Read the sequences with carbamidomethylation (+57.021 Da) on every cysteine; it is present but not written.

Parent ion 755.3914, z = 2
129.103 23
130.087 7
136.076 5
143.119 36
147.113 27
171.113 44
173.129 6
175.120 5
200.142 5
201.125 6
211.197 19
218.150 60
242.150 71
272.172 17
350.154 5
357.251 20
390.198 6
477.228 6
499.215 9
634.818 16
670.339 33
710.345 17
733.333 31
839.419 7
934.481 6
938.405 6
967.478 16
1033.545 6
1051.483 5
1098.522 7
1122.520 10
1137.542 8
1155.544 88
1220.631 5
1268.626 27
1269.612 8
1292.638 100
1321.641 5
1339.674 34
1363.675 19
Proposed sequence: no peptide assigned
Measured neutral mass: 1508.768 Da

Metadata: The sample is from Brucella abortus. Brucella abortus was exposed for 3 h to seven single stresses (serum, nutrient starvation, acid/heat/salt/osmotic, peroxide/nitric oxide, oxygen deficiency, iron limitation, polymyxin B) and a combined multi-stress, then compared with a control grown in tryptic soy broth. Label-free proteomics quantified the proteome changes, with two biological and two technical replicates per condition. Recorded for this sample: strain: 104-M; material: cells. Cleavage enzyme: trypsin. Spectra from Q Exactive.